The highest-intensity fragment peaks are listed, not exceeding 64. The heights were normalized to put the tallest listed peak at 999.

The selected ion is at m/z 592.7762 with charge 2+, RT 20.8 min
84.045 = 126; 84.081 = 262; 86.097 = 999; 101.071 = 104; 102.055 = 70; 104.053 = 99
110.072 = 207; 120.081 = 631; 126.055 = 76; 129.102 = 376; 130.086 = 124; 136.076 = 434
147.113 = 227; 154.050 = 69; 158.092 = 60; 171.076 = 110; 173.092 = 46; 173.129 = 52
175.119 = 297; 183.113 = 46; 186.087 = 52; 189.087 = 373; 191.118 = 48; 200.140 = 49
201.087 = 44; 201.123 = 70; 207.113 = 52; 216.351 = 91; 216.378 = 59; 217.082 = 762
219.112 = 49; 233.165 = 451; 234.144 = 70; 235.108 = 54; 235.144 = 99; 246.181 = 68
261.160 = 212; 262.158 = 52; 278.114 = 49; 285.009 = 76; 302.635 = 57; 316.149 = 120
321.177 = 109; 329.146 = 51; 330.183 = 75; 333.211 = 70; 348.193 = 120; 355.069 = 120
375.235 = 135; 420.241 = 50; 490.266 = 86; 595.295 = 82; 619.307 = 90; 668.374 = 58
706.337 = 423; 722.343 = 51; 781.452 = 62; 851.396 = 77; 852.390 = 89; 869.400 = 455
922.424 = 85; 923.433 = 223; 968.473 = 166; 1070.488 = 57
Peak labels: {"175.12": "y1 +R", "375.24": "y3 +LS", "490.27": "y4 +D", "619.31": "y5 +E", "706.34": "y6 +S", "869.40": "y7 +Y", "968.47": "y8 +V", "217.08": "b2 +SE", "316.15": "b3 +V", "158.09": "y1-NH3", "851.40": "y7-H2O", "189.09": "a2", "173.13": "internal-LS-CO", "183.11": "internal-LS-H2O", "201.12": "internal-LS", "84.05": "Imm-E-H2O", "86.10": "Imm-L/I", "102.06": "Imm-E", "136.08": "Imm-Y"}
First choice: SEVYSEDLSR [confident]
Modifications: none
Chemical formula: C49H77N13O21
Theoretical neutral mass: 1183.5357 Da
Error: +1.8 ppm
Intensity explained: 48%
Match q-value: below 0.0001
From protein: Exocyst complex component 7 (EmuJ_000685800, A0A068Y494)
Residues: 544-553
Taxon: Echinococcus multilocularis
Observed mass: 1183.538 Da
Order not fixed by the main ion series: S1-E2, L8-S9

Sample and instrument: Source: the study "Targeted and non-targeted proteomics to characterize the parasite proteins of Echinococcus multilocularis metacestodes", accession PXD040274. The biological source of the sample is Echinococcus multilocularis. The protease here was trypsin. Fragmentation was carried out by HCD.